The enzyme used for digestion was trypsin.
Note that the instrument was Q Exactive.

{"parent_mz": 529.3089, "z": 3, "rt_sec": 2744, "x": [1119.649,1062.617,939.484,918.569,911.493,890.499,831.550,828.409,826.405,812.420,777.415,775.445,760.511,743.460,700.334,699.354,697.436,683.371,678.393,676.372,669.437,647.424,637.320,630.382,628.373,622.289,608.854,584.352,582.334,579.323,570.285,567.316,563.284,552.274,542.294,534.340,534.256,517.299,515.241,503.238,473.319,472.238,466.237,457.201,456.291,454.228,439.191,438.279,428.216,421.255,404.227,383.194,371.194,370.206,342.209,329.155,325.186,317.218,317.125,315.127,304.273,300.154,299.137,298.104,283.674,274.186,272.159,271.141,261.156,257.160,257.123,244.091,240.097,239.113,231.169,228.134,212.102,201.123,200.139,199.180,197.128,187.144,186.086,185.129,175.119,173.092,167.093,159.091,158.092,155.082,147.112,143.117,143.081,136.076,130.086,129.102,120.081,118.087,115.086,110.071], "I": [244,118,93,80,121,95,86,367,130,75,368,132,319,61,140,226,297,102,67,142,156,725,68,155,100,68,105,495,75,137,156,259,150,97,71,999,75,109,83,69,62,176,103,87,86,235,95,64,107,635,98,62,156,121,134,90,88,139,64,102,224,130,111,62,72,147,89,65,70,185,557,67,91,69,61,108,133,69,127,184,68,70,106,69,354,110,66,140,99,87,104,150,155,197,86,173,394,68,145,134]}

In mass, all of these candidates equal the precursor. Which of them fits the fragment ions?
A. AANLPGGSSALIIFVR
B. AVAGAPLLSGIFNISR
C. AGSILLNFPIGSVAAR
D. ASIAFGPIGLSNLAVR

Answer: A

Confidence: 99%
What each peak is:
115.086: a2+
120.081: imm(F)
143.081: b2+
158.092: y1-NH3+
175.119: y1+
212.102: int(PGG)
239.113: b3-H2O+
240.097: b3-NH3+
257.123: b3+
257.160: y2-NH3+
272.159: int(SAL)
274.186: y2+
299.137: int(PGGS)
325.186: int(NLP)
370.206: b4+
404.227: y3-NH3+
421.255: y3+
457.201: int(PGGSSA)
534.340: y4+
563.284: b7-H2O+
608.854: y12++
647.424: y5+
760.511: y6+
826.405: b10+
831.550: y7+
911.493: a11+
918.569: y8+
939.484: b11+
1062.617: y10+
1119.649: y11+